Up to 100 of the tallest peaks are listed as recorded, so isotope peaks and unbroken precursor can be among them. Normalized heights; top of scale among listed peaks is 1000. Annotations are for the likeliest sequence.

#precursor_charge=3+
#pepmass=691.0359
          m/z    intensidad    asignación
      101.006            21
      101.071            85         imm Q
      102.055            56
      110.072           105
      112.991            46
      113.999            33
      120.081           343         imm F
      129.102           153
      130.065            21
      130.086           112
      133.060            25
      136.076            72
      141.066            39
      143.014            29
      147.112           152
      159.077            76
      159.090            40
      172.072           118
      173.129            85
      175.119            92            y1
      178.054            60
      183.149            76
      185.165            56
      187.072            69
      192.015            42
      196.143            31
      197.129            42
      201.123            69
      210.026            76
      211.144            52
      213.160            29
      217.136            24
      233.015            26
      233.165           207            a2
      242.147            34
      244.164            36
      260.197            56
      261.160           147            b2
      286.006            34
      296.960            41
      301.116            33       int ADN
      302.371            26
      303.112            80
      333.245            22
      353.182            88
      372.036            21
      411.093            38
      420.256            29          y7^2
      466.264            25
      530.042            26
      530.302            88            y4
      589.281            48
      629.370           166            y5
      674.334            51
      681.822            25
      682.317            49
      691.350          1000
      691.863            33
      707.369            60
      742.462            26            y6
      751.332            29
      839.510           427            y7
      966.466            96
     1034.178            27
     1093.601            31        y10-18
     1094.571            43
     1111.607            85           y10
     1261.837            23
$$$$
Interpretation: IFADNAQSIGNTPLVQINR 90%
Modified residues: none
Monoisotopic mass: 2070.0858 Da
Bonds covered: 7 of 18
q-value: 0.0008
Observed mass: 2070.086 Da

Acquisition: Protein cleavage by trypsin. Spectra were acquired on Orbitrap Fusion. Note that fragments of known charge are reported as if singly charged.